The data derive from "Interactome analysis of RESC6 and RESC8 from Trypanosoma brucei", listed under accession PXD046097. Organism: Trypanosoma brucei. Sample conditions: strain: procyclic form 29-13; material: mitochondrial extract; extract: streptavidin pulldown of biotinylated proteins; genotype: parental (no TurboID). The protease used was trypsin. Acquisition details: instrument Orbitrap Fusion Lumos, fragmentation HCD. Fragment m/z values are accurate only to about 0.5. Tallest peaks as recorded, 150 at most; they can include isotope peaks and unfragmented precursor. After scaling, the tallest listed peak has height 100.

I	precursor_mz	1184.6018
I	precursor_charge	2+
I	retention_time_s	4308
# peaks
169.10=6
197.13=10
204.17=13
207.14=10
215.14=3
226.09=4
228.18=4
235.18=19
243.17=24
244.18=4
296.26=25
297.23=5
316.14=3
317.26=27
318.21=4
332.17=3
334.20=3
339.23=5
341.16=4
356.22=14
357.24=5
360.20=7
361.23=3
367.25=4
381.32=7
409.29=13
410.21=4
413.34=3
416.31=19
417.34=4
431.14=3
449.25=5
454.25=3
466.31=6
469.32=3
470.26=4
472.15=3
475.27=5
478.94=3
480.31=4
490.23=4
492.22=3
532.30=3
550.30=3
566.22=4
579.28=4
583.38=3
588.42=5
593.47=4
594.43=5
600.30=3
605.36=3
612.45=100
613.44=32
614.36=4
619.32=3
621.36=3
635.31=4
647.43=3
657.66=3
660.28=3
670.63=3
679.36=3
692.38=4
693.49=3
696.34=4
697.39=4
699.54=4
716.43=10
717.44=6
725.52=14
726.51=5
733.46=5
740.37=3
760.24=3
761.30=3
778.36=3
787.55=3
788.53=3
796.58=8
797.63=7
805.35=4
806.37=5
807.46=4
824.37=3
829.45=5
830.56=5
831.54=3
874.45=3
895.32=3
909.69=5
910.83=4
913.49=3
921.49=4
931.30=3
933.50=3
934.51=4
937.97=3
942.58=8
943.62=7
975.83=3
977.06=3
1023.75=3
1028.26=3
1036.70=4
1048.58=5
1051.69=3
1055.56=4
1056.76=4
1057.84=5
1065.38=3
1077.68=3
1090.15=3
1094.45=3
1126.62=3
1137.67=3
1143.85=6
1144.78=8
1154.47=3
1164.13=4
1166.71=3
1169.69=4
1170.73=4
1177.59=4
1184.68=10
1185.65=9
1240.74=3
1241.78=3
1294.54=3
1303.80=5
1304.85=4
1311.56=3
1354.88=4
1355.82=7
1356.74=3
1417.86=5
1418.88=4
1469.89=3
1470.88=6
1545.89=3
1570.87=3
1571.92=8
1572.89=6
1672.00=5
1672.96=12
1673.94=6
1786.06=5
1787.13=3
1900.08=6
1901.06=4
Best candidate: AYVDTDGTQNC[Carbamidomethyl]SFLAIPVVLGK
Estimated confidence: very high
Could also be: none
Calculated monoisotopic mass: 2367.1780 Da
Precursor error: +4.6 ppm
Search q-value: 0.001
Source protein: malate dehydrogenase (Tb10.61.0980, Q387X2)
Position in protein: 260-281
Organism: Trypanosoma brucei
Observed mass: 2367.189 Da
Termini: one end was not made by the enzyme
Order not shown by the fragments: A1-Y2, D6-T8, P17-V18, G21-K22
Explained peaks: y2 = 204.17 | y3 = 317.26 | y4 = 416.31 | y6 = 612.45 | y7 = 725.52 | y8 = 796.58 | y9 = 909.69 | y10 = 1056.76 | y11 = 1143.85 | y12 = 1303.80 | y13 = 1417.86 | y14 = 1545.89 | b2 = 235.18 | b3 = 334.20 | b4 = 449.25 | b5 = 550.30 | y6-H2O = 594.43 | b3-H2O = 316.14 | b4-H2O = 431.14 | b5-H2O = 532.30 | b8-H2O = 805.35 | b9-H2O = 933.50 | b9-NH3 = 934.51 | b12-H2O = 1294.54 | a2 = 207.14 | y4 isotope = 417.34 | y6 isotope = 613.44 | y7 isotope = 726.51 | y12 isotope = 1304.85 | y13 isotope = 1418.88